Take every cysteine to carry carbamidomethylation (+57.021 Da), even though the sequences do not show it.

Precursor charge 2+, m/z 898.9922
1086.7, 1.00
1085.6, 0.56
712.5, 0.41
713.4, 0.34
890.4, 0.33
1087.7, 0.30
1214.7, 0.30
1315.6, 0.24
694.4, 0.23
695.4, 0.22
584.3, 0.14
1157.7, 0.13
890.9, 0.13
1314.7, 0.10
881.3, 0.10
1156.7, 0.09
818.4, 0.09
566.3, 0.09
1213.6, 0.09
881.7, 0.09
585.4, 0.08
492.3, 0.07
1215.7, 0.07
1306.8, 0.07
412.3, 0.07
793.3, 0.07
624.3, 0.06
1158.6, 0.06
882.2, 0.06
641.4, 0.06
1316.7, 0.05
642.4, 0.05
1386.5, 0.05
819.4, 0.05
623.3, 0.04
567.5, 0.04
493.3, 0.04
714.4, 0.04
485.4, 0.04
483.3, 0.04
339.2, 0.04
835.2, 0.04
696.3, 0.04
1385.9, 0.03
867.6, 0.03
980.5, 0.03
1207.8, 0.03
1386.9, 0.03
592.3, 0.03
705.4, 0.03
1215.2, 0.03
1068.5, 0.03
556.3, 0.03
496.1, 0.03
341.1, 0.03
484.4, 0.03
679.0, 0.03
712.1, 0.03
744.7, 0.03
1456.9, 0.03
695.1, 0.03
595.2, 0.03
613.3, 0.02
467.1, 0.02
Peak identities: 492.3 y5; 818.4 y8; 1085.6 y11; 1156.7 y12; 1213.6 y13; 1314.7 y14; 1456.9 y16; 341.1 b3; 412.3 b4; 483.3 b5; 584.3 b6; 641.4 b7; 712.5 b8; 1068.5 y11-NH3; 566.3 b6-H2O; 623.3 b7-H2O; 624.3 b7-NH3; 694.4 b8-H2O; 556.3 a6; 890.4 precursor-H2O²⁺; 890.9 precursor-NH3²⁺; 567.5 b6-H2O iso1; 819.4 y8 iso1
Proposed peptide: LVQAATGAPAVNIVSNSGK
Assignment confidence: 99%
Modifications: none | Theoretical neutral mass: 1795.9792 Da | Precursor mass error: -5.2 ppm | Matched intensity: 41% | Backbone bonds with an ion: 8 of 18 | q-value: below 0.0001 | Observed mass: 1795.970 Da | Order taken from the database: L1-Q3, P9-V11, N12-V14, S15-K19

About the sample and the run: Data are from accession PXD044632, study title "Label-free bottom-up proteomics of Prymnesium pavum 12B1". The sample comes from Prymnesium parvum. Sample details: strain: 12B1; material: lyophilized cell pellet; extract: tryptic peptides (urea/SDS lysate). The digest was prepared with trypsin. Instrument and fragmentation method: Orbitrap Fusion, CID. Fragments were measured at unit resolution, so match them within 0.5 m/z.